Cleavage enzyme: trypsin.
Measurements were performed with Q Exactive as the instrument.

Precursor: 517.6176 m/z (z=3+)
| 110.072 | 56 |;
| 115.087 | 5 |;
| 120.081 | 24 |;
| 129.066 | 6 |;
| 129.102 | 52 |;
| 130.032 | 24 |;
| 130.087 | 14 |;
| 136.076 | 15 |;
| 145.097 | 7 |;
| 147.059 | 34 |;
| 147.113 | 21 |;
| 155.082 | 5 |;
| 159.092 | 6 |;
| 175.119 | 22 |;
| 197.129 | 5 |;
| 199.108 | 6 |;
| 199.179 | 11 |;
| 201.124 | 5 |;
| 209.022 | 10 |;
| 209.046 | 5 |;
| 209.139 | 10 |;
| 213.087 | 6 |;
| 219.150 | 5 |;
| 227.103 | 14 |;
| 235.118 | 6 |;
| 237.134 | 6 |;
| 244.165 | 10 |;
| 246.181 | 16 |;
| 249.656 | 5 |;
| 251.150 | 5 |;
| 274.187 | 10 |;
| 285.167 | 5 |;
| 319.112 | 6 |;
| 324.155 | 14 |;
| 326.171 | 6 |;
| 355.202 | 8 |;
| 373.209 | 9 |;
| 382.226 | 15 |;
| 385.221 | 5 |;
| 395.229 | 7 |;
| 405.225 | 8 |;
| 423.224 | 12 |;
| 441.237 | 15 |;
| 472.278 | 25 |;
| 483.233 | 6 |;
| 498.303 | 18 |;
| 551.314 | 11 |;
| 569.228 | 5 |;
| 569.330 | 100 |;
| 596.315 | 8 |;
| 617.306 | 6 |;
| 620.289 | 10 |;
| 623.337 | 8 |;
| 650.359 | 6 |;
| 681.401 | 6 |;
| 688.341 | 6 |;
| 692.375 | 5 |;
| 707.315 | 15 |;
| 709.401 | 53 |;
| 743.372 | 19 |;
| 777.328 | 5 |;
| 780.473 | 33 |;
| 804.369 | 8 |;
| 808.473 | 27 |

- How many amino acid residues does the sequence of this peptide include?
  Peptide length = 13 residues.

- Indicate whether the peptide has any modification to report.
  Yes, it has propionamide on C8.

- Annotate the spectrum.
  y5 (569.330) | b6 (709.401) | y1-18 (129.102) | a7 (780.473) | b7 (808.473) | y4 (472.278) | y1 (147.113) | y6 (743.372) | b4 (498.303) | y2 (246.181) | internal-PPE (324.155) | y1-17 (130.087) | internal-PPEV (423.224) | y5-18 (551.314) | a2 (199.179) | b6^2 (355.202) | internal-PEV (326.171) | a6 (681.401) | internal-RDPN (483.233) | y5^2 (285.167) | b4^2 (249.656) | b6-17 (692.375) | internal-LRD (385.221)

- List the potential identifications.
  #1 ILRDPNVC[Propionamide]PPEVK: strong

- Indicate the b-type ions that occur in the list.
  b4, b6 and b7.